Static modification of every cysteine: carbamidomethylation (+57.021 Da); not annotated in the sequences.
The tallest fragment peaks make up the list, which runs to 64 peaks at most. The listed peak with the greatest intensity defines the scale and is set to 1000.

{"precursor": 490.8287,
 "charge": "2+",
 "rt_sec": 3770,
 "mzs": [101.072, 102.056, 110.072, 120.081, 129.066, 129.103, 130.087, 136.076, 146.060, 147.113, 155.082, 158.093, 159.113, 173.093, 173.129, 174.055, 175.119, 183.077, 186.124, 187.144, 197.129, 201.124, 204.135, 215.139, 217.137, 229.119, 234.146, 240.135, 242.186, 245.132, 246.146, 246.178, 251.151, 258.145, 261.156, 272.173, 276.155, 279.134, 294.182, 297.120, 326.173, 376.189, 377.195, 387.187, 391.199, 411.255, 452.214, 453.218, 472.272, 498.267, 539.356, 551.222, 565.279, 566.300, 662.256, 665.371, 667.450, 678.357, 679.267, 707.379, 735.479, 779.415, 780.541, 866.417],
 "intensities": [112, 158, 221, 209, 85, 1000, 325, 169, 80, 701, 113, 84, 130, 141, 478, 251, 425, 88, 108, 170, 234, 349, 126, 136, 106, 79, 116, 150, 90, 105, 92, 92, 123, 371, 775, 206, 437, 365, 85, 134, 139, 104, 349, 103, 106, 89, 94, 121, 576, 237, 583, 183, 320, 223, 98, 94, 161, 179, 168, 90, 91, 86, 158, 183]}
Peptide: SLLKPPVVK
Certainty: 0.98
Mods: none; Formula: C47H85N11O11; Mass error: -0.2 ppm; Cleavages seen: 5 of 8; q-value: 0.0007; Organism: Homo sapiens; Measured neutral mass: 979.643 Da; Peptide ends: one end was not made by the enzyme; Stretches of unproven order: S1-L2, K4-P5, P6-V7
What each peak is: y1-H2O 129.103, y1 147.113, b5 539.356, a2 173.129, b2 201.124, y1-NH3 130.087, y6 667.450, y7 780.541, y2 246.178, b7 735.479, internal PPV 294.182

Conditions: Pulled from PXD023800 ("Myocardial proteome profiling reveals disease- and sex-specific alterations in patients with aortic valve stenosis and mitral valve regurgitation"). The analysed material came from Homo sapiens. Sample conditions: run type: pooled QC; method: Q Exactive HF-X, label-free data-dependent acquisition, unfractionated. The proteins underwent trypsin digestion. MS2 fragmentation method: HCD.